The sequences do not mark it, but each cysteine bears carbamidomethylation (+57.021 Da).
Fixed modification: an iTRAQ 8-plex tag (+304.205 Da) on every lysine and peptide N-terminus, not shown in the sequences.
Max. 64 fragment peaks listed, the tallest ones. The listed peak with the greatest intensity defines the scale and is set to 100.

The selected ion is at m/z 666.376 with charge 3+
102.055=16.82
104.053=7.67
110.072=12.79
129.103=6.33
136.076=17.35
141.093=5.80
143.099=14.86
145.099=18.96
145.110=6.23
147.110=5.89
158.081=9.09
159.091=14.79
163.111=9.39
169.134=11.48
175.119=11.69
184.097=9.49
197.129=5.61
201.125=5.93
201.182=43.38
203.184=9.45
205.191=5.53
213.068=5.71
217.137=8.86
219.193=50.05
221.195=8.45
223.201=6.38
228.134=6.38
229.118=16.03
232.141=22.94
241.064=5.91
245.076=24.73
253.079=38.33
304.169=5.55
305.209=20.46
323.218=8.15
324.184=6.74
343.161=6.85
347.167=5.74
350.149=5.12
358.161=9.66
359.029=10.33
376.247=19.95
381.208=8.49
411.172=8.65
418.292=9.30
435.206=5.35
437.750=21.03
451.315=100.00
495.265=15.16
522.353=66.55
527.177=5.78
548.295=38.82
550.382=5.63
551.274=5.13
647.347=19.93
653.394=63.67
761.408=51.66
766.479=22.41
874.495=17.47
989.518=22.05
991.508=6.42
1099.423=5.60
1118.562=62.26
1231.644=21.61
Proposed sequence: AGDVNLDELIMAK
Chance of being right: 99%
Elemental formula: C73[13C]14H149N21[15N]2O27S
Share of listed intensity explained: 53%
Bond coverage: 10 of 12
Taxon: Penaeus vannamei
Observed mass: 1996.106 Da
Specificity: one end was not made by the enzyme
Fragment annotation:
451.315  y1 +K
522.353  y2 +A
653.394  y3 +M
766.479  y4 +I
376.247  b1 +A
548.295  b3 +GD
761.408  b5 +VN
874.495  b6 +L
989.518  b7 +D
1118.562  b8 +E
1231.644  b9 +L
201.125  internal LD-CO
228.134  internal NL
229.118  internal LD
245.076  internal DE
343.161  internal NLD
358.161  internal LDE
102.055  immonium E
104.053  immonium M
305.209  whole tag

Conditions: This sample is of Penaeus vannamei origin. Recorded for this sample: material: hepatopancreas; treatment: white spot syndrome virus infection; time: 12 h post infection. Digest: trypsin. Instrument for these spectra: Q Exactive HF.